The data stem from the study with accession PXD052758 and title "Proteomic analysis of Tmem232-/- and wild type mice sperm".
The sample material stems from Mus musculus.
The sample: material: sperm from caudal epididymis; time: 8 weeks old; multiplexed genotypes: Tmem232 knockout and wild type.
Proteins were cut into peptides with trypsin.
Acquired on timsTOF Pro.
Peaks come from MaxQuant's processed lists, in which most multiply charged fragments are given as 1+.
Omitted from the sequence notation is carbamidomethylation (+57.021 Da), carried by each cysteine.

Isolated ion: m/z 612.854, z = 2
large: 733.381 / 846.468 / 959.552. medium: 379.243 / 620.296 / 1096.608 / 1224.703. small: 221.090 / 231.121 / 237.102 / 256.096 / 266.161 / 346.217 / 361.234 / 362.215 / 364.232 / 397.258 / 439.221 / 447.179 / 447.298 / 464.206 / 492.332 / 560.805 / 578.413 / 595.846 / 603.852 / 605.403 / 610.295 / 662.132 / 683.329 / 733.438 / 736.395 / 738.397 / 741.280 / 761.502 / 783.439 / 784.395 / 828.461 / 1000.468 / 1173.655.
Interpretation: KHLIIGVSSDR
Assignment confidence: 99%
Mods: none | Theoretical neutral mass: 1223.6986 Da | Share of listed intensity explained: 82% | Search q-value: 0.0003 | Protein match: ATP synthase F(1) complex subunit gamma, mitochondrial (Atp5f1c, Q91VR2) | Residues: 90-100 | Organism: Mus musculus | Order taken from the database: G6-V7, S8-R11
Peak annotations:
m/z 266.161: b2
m/z 361.234: b3-H2O
m/z 362.215: b3-NH3
m/z 364.232: HLI internal
m/z 379.243: b3
m/z 447.179: y4-NH3
m/z 464.206: y4
m/z 492.332: b4
m/z 603.852: p-H2O++
m/z 605.403: b5
m/z 620.296: y6
m/z 733.381: y7
m/z 761.502: b7
m/z 828.461: y8-H2O
m/z 846.468: y8
m/z 959.552: y9
m/z 1096.608: y10
m/z 1224.703: p